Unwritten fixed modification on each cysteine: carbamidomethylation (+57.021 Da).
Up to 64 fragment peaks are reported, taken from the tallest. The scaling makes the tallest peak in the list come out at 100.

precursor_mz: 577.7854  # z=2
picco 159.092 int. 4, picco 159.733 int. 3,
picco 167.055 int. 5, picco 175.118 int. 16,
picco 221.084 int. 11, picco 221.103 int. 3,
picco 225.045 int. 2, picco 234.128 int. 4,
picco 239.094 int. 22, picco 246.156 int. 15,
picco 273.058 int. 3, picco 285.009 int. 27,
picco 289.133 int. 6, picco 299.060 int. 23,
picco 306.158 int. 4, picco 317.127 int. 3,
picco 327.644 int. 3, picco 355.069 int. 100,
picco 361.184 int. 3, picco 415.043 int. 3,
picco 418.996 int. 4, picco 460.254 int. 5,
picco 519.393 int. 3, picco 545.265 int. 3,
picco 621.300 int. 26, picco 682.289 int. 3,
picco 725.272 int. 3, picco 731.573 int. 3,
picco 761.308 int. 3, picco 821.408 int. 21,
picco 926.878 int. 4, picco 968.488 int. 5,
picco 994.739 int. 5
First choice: WFTVPYDAR - 0.99
PTMs: none
Calculated monoisotopic mass: 1153.5556 Da
Matched intensity: 27%
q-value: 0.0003
Protein match: Mediator of RNA polymerase II transcription subunit 13 (let-19, Q93442)
Residues: 175-183
Protein's organism: Caenorhabditis elegans
Neutral mass: 1153.556 Da
Residues whose order the peaks leave open: T3-V4, P5-Y6
Peak assignments:
picco 159.092 int. 4 <Imm-W>, picco 159.733 int. 3 <n/a>,
picco 167.055 int. 5 <n/a>, picco 175.118 int. 16 <y1>,
picco 221.084 int. 11 <n/a>, picco 221.103 int. 3 <n/a>,
picco 225.045 int. 2 <n/a>, picco 234.128 int. 4 <n/a>,
picco 239.094 int. 22 <n/a>, picco 246.156 int. 15 <y2>,
picco 273.058 int. 3 <n/a>, picco 285.009 int. 27 <n/a>,
picco 289.133 int. 6 <n/a>, picco 299.060 int. 23 <n/a>,
picco 306.158 int. 4 <a2>, picco 317.127 int. 3 <n/a>,
picco 327.644 int. 3 <n/a>, picco 355.069 int. 100 <n/a>,
picco 361.184 int. 3 <y3>, picco 415.043 int. 3 <n/a>,
picco 418.996 int. 4 <n/a>, picco 460.254 int. 5 <n/a>,
picco 519.393 int. 3 <n/a>, picco 545.265 int. 3 <n/a>,
picco 621.300 int. 26 <y5>, picco 682.289 int. 3 <n/a>,
picco 725.272 int. 3 <n/a>, picco 731.573 int. 3 <n/a>,
picco 761.308 int. 3 <n/a>, picco 821.408 int. 21 <y7>,
picco 926.878 int. 4 <n/a>, picco 968.488 int. 5 <y8>,
picco 994.739 int. 5 <n/a>

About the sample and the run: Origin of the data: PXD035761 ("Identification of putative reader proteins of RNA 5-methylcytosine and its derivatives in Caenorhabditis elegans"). The sample under study is from Caenorhabditis elegans. The sample: material: whole worm lysate, RNA bait pulldown; time: gravid adult; medium: NGM plates with E. coli HB101. Cleaved with trypsin. Acquired on Q Exactive. Note that fragments of known charge are reported as if singly charged.